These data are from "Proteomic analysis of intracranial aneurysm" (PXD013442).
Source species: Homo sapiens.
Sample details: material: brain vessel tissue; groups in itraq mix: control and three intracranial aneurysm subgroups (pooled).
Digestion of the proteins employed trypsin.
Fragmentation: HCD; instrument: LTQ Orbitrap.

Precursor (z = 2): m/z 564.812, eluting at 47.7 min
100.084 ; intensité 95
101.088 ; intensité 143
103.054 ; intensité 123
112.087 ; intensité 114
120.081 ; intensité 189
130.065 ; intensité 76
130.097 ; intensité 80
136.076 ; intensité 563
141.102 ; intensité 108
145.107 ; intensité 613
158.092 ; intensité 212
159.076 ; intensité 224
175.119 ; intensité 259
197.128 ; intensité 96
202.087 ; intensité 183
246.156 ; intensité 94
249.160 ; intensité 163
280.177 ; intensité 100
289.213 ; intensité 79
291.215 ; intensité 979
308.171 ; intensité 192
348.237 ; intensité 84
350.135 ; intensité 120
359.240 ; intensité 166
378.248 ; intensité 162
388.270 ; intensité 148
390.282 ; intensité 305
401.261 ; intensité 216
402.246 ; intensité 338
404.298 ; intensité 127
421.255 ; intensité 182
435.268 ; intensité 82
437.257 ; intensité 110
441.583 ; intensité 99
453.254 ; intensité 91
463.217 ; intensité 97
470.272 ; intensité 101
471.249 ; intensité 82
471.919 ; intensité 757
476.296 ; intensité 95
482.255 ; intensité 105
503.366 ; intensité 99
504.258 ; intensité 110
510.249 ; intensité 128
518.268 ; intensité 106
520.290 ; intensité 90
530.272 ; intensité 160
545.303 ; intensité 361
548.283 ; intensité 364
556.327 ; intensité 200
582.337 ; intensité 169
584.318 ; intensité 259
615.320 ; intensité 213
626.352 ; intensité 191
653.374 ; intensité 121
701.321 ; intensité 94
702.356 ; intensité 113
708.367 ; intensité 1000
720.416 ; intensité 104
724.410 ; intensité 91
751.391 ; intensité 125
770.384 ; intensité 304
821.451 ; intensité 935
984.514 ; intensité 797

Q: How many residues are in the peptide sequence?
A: The peptide is 7 residues long.

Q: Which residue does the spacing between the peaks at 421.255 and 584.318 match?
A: A gap of 163.063 fits tyrosine (Y), residue mass 163.063.

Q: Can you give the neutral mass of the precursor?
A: 1127.609 Da; that is (m/z − 1.00728) times 2.

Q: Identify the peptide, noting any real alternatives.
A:
* [iTRAQ4plex]-YLYE[Carbamidomethyl]IAR (prob. 90%)

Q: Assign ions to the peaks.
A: 112.087 (Imm-R-NH3), 136.076 (Imm-Y), 145.107 (intact tag), 158.092 (y1-NH3), 175.119 (y1), 246.156 (y2), 280.177 (a1), 308.171 (b1), 359.240 (y3), 421.255 (b2), 463.217 (int(LYE[Carbamidomethyl])), 545.303 (y4), 556.327 (a3), 584.318 (b3), 708.367 (y5), 770.384 (b4), 821.451 (y6)